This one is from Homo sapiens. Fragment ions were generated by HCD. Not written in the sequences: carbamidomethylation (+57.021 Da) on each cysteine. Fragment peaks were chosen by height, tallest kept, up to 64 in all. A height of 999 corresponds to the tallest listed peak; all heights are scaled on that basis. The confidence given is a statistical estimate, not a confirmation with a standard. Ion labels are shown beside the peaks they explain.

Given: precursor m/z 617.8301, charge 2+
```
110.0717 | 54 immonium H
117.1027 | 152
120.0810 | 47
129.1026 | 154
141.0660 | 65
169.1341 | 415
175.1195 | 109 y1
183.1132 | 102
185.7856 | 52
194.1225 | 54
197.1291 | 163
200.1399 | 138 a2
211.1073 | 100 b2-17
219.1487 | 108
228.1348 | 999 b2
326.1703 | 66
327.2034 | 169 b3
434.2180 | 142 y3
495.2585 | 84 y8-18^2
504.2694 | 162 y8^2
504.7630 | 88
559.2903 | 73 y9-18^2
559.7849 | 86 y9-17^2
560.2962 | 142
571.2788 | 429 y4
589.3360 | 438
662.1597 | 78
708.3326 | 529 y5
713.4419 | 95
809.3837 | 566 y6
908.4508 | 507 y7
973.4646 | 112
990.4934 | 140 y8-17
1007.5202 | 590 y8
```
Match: VQVVTHHMQR
Confidence: 99%
Lower-ranked matches: none in contention
Elemental formula: C52H87N19O14S
Precursor error: +4.5 ppm
Share of listed intensity explained: 68%
Cleavages seen: 7 of 9
Protein: Actin-related protein 3B (ACTR3B, Q9P1U1)
Protein's organism: Homo sapiens
Precursor neutral mass: 1233.646 Da